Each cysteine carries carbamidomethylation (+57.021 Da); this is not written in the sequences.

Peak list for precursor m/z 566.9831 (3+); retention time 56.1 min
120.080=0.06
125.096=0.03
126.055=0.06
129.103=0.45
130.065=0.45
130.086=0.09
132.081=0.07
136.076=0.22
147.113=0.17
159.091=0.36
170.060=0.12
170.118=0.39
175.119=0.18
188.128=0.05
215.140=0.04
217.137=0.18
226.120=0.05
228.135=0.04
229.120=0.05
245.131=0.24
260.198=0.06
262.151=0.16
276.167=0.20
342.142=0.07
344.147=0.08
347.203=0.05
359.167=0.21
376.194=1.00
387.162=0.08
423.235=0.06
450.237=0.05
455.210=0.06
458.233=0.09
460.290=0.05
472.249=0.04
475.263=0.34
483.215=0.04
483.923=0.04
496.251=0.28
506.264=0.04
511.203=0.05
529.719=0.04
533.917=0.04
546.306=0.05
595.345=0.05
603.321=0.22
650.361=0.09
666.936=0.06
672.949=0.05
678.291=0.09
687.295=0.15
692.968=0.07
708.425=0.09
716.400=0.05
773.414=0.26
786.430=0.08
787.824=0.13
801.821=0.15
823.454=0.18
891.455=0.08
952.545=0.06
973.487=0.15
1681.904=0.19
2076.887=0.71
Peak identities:
| m/z | ion |
|---|---|
| 147.113 | y1 +K |
| 260.198 | y2 +L |
| 595.345 | y5 +SFT |
| 708.425 | y6 +L |
| 823.454 | y7 +D |
| 472.249 | b4 |
| 496.251 | b8 2+ |
| 129.103 | y1-H2O |
| 130.086 | y1-NH3 |
| 226.120 | b2-H2O |
| 455.210 | b4-NH3 |
| 973.487 | b8-H2O |
| 120.080 | imm. F |
| 136.076 | imm. Y |
Proposed peptide: KDVEIYKDLSFTLK (probable)
Elemental formula: C79H127N17O24
Theoretical neutral mass: 1697.9240 Da
Precursor error: +2.0 ppm
Backbone bonds with an ion: 6 of 13
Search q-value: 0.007
From protein: Multidrug resistance protein 1 (PF3D7_0523000, Q7K6A5)
Location: 391-404
Organism: Plasmodium falciparum
Measured neutral mass: 1697.927 Da
Order not shown by the fragments: K1-E4, I5-K7, S10-T12

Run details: Sample organism: Plasmodium falciparum 3D7. Saponin-lysed parasites; YnMyr-labelled proteins clicked to AzTB biotin, neutravidin-enriched, reduced, alkylated, on-bead trypsin digested, StageTip desalted; nanoLC C18 50 cm, Q Exactive DDA HCD, label-free quantification. Proteins were proteolysed with trypsin. Instrument = Q Exactive.